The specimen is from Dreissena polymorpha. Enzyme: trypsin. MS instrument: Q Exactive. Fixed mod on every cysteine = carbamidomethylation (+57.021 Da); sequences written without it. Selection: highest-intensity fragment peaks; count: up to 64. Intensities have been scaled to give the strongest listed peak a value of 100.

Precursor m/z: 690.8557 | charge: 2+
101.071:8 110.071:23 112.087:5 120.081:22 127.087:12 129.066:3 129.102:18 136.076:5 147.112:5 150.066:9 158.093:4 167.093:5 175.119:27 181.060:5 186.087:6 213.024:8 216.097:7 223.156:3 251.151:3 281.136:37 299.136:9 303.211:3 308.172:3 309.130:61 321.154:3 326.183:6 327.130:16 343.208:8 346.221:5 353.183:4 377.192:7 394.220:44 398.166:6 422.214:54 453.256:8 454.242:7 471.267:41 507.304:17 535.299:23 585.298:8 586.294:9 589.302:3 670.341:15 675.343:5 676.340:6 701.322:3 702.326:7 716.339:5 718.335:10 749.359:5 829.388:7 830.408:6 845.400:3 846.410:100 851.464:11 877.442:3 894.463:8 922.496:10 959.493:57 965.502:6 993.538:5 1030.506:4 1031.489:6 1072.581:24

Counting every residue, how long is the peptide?
Peptide length = 13 residues.

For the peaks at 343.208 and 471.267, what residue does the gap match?
Delta = 128.059; match: glutamine (Q) (residue mass 128.059).

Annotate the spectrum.
175.119 -> y1+, 343.208 -> y3+, 471.267 -> y4+, 586.294 -> y5+, 749.359 -> y6+, 846.410 -> y7+, 959.493 -> y8+, 1072.581 -> y9+, 309.130 -> b4+, 422.214 -> b5+, 535.299 -> b6+, 158.093 -> y1-NH3+, 326.183 -> y3-NH3+, 453.256 -> y4-H2O+, 454.242 -> y4-NH3+, 829.388 -> y7-NH3+, 281.136 -> a4+, 394.220 -> a5+, 507.304 -> a6+, 223.156 -> internal HI-CO, 251.151 -> internal HI, 308.172 -> internal GHI, 101.071 -> imm Q, 110.071 -> imm H, 112.087 -> imm R-NH3, 136.076 -> imm Y

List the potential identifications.
GGGHILPYDQPAR (prob. 0.99)

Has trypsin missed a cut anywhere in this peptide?
No.